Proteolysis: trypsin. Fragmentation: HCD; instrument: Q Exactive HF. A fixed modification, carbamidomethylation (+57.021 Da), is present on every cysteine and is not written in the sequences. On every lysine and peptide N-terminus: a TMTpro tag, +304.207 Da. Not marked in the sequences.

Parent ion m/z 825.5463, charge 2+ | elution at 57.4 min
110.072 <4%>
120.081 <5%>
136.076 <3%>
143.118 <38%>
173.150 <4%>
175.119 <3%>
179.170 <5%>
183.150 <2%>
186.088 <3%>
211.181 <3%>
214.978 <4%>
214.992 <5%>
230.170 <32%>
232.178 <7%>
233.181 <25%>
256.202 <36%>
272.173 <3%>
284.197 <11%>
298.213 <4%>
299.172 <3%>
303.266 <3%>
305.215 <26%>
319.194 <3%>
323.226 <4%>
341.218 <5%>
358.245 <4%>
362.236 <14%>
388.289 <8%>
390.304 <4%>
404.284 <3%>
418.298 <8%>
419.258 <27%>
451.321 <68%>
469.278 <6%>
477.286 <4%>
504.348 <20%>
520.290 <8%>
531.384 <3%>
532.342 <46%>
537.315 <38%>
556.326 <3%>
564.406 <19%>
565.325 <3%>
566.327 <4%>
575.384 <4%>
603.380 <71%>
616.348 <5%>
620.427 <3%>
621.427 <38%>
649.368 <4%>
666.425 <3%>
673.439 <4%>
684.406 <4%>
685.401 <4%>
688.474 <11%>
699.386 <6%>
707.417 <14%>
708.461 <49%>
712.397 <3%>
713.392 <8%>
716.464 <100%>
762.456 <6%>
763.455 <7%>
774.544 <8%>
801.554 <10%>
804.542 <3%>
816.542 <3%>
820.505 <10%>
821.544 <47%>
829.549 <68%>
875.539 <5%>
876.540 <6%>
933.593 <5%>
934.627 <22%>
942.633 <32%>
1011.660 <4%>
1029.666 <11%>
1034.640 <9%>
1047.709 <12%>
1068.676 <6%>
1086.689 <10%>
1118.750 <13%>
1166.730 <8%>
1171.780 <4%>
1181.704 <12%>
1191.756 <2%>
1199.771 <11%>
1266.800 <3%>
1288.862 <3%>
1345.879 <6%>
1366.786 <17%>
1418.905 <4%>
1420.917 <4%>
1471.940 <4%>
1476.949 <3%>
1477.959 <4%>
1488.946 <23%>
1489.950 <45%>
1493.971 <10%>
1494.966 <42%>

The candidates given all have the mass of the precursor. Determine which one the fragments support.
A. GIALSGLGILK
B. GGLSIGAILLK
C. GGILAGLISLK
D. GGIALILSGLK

D fits best. Totals of matched b and y ions: 6 for A, 9 for B, 11 for C and 19 for D.

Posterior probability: 0.99
Explained peaks: int. IAL at 298.213, tag ion at 305.215, b(1) at 362.236, b(2) at 419.258, y(1) at 451.321, a(3) at 504.348, b(3) at 532.342, y(2) at 564.406, a(4) at 575.384, b(4) at 603.380, y(3) at 621.427, a(5) at 688.474, y(4) at 708.461, b(5) at 716.464, a(6) at 801.554, precursor-H2O^2 at 816.542, y(5) at 821.544, b(6) at 829.549, y(6) at 934.627, b(7) at 942.633, b(8)-H2O at 1011.660, b(8) at 1029.666, y(7) at 1047.709, b(9)-H2O at 1068.676, b(9) at 1086.689, y(8) at 1118.750, a(10) at 1171.780, b(10) at 1199.771, y(10) at 1288.862